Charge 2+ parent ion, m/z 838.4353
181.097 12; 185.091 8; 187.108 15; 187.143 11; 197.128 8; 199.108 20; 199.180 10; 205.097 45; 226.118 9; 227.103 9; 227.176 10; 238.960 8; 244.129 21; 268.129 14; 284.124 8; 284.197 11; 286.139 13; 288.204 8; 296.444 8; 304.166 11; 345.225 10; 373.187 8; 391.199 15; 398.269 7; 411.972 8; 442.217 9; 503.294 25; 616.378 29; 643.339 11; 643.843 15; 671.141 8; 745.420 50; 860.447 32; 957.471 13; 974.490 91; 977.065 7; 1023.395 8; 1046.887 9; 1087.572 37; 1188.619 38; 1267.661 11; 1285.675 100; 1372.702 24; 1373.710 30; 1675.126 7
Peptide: FGVSPTINDELSAGLR - 0.99
Mods: none; Elemental formula: C73H118N20O25; Theoretical neutral mass: 1674.8577 Da; Mass error: -1.0 ppm; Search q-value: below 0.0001; From protein: Porin domain-containing protein (CT0893, Q8KE01); Location: 82-97; Protein's organism: Chlorobaculum tepidum
Peak annotations:
181.097,int. PT-H2O
185.091,int. SP
187.108,int. VS
199.108,int. PT
205.097,b2
226.118,int. GVS-H2O
244.129,int. GVS
268.129,int. SPT-H2O
286.139,int. SPT
288.204,y2
304.166,b3
345.225,y3
373.187,b4-H2O
391.199,b4
503.294,y5
616.378,y6
643.339,y12^2
643.843,y12^2 isotope
745.420,y7
860.447,y8
957.471,y9-NH3
974.490,y9
1087.572,y10
1188.619,y11
1267.661,y12-H2O
1285.675,y12
1372.702,y13
1373.710,y13 isotope

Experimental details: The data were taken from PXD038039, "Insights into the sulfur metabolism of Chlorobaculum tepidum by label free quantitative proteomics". The material is from Chlorobaculum tepidum TLS. The sample: material: whole cell lysate; time: 20 hours post incubation. Proteolysis was carried out with trypsin. Precursors were fragmented using HCD.